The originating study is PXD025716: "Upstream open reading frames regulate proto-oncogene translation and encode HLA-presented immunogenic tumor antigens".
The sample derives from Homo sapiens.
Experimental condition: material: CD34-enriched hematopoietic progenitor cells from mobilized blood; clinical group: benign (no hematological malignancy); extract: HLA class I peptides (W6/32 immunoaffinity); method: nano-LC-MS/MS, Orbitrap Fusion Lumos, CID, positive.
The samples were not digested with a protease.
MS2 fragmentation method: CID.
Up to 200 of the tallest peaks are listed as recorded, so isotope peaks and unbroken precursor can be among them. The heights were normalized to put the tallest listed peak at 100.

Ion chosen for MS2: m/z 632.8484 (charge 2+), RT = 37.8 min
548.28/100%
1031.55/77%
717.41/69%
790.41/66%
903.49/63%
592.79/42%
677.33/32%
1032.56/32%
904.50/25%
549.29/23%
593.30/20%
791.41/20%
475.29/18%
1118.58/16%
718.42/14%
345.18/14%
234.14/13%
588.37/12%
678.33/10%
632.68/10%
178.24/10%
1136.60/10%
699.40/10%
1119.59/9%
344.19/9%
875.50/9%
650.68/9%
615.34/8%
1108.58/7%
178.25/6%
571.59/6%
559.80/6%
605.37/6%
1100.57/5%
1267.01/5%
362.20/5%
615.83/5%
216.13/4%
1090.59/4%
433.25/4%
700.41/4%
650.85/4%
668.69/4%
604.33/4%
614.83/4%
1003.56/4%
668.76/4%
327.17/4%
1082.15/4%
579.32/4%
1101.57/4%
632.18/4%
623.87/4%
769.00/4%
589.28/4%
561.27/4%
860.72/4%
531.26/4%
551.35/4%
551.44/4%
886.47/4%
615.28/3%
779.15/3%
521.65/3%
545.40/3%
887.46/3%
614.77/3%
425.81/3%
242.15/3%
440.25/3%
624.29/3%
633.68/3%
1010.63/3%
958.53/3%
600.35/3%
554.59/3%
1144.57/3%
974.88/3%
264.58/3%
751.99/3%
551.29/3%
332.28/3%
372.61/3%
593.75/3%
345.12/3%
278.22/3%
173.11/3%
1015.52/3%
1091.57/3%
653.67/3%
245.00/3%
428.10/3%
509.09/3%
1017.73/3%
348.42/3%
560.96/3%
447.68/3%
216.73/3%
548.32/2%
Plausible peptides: {"RIYDEILQSK": "99%"}
Modifications: none
Chemical formula: C56H93N15O18
Mass error: -0.0 ppm
Explained intensity: 69%
Bonds covered: 8 of 9
From protein: SLAM family member 5 (CD84, Q9UIB8)
Species: Homo sapiens
Fragment matches: 216.13 [y2-H2O], 234.14 [y2], 242.15 [internal LQ], 344.19 [y3-H2O], 345.18 [y3-NH3], 362.20 [y3], 433.25 [b3], 475.29 [y4], 531.26 [b4-NH3], 548.28 [b4], 549.29 [b4 isotope], 551.29 [b9-NH3++], 559.80 [b9++], 588.37 [y5], 677.33 [b5], 678.33 [b5 isotope], 699.40 [y6-H2O], 700.41 [y6-H2O isotope], 717.41 [y6], 718.42 [y6 isotope], 790.41 [b6], 791.41 [b6 isotope], 875.50 [a7], 886.47 [b7-NH3], 903.49 [b7], 904.50 [b7 isotope], 1003.56 [a8], 1031.55 [b8], 1032.56 [b8 isotope], 1090.59 [a9], 1100.57 [b9-H2O], 1101.57 [b9-H2O isotope], 1108.58 [y9], 1118.58 [b9], 1119.59 [b9 isotope]